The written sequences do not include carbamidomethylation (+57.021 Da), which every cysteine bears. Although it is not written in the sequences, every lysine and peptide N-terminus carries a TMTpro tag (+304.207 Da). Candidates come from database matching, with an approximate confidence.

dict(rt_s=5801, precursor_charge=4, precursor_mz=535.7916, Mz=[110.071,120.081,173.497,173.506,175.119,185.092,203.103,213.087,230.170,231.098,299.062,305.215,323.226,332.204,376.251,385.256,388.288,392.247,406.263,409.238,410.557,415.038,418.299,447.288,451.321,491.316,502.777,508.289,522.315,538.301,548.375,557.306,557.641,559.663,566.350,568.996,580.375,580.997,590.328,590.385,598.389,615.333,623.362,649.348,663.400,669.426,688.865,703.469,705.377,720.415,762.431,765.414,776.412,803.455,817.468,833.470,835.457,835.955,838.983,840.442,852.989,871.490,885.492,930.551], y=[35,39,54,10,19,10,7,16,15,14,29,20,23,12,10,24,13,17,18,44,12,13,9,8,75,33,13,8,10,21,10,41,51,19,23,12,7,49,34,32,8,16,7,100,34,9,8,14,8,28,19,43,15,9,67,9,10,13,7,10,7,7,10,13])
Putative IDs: {"AASDIAM[Oxidation]TELPPTHPIR": "very high"}
PTMs: oxidation on M7; Chemical formula: C87[13C]7H155N23[15N]2O29S; Precursor error: +2.5 ppm; Share of listed intensity explained: 30%; Bonds covered: 12 of 16; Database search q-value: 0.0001; Protein's organism: Mus musculus; Neutral mass: 2139.137 Da; Order not fixed by the main ion series: S3-D4, M7-E9, P15-I16
Fragment ions:
110.07: Imm-H
175.12: y1
305.22: intact tag
376.25: b1
385.26: y3
409.24: y7++
447.29: b2
522.32: y4
623.36: y5
649.35: b4
720.42: y6
762.43: b5
817.47: y7
833.47: b6
930.55: y8

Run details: Organism: Mus musculus. Proteolysis: trypsin. Spectra were acquired by HCD fragmentation; the instrument was Orbitrap Fusion.